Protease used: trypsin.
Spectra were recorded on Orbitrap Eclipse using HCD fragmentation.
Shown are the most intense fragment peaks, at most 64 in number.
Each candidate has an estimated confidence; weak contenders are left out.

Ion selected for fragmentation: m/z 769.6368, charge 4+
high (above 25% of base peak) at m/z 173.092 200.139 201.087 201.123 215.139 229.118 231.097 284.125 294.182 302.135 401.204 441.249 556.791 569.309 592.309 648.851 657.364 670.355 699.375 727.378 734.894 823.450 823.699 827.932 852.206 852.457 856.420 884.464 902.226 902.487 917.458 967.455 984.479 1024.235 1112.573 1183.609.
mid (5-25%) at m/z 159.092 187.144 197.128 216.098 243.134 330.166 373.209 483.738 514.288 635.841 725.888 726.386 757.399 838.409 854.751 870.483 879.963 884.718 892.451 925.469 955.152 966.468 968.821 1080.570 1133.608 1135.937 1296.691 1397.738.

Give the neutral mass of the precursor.
3074.518 Da, i.e. (m/z − 1.00728) × 4.

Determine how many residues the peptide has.
Residues: 27.

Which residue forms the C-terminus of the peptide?
Lysine (K).

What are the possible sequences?
- ATEVIYKNTLHC[Trioxidation]WATIAKQEGTGAFFK (85%)

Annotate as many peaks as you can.
- imm. W, 159.092
- b2, 173.092
- int TL-CO, 187.144
- int TL-H2O, 197.128
- int AK, 200.139
- int EV-CO, 201.123
- int TL, 215.139
- int NT, 216.098
- int EV, 229.118
- int TE, 231.097
- b3-H2O, 284.125
- y2, 294.182
- b3, 302.135
- int TEV, 330.166
- a4, 373.209
- b4, 401.204
- y3, 441.249
- y9-H2O^2+, 483.738
- b5, 514.288
- y10^2+, 556.791
- y5, 569.309
- y11^2+, 592.309
- b11^2+, 635.841
- y12^2+, 648.851
- y6, 670.355
- y13^2+, 699.375
- y14-H2O^2+, 725.888
- y14-NH3^2+, 726.386
- y7, 727.378
- y14^2+, 734.894
- y15^2+, 827.932
- y8-H2O, 838.409
- y22^3+, 854.751
- y8, 856.420
- y23^3+, 892.451
- y24^3+, 925.469
- y9-H2O, 966.468
- y9-NH3, 967.455
- y9, 984.479
- y10, 1112.573
- y11, 1183.609
- y12, 1296.691
- y13, 1397.738

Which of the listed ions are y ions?
y2, y3, y5, y6, y7, y8, y9, y10, y11, y12, y13, y14, y15, y22, y23 and y24.

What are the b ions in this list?
b2, b3, b4, b5 and b11.

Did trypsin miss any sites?
Yes, 2; the enzyme did not cut after K7 and K18.

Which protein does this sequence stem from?
ADP,ATP carrier protein (sesB, Q26365), residues 260 to 286.